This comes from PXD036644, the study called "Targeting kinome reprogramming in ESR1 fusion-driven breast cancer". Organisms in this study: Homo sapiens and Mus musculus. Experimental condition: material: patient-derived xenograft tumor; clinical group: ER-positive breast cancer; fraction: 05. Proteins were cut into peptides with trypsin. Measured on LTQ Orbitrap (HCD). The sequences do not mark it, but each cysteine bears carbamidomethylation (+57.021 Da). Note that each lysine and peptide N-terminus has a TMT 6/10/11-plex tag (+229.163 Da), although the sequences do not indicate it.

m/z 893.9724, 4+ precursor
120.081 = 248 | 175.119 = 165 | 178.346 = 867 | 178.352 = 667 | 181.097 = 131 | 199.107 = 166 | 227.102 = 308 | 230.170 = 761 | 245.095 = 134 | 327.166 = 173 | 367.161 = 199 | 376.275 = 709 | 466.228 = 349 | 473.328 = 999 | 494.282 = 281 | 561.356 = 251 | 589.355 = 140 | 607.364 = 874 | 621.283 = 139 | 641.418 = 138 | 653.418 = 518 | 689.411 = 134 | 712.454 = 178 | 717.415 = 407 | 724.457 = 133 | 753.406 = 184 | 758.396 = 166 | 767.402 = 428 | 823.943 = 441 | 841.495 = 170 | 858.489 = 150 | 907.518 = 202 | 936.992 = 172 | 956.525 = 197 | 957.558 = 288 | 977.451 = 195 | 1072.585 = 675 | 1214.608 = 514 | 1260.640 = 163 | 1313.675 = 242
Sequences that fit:
1. YTLPPGVDPTQVSSSLSPEGTLTVEAPM[+15.9949]PK (confidence 30%)
2. YTLPPGVDPTQVSSSLSPEGTLTVEAP[+15.9949]MPK (confidence 10%)
Measured neutral mass: 3571.860 Da
Peak assignments for the first candidate: y1 (376.275), y2 (473.328), y4 (717.415), b2 (494.282), b3 (607.364), b6 (858.489), b7 (957.558), b8 (1072.585), y4-CH4SO (653.418), y5-CH4SO (724.457), b3-H2O (589.355), internal PTQ (327.166), internal PPGVD (466.228), cleaved tag (230.170)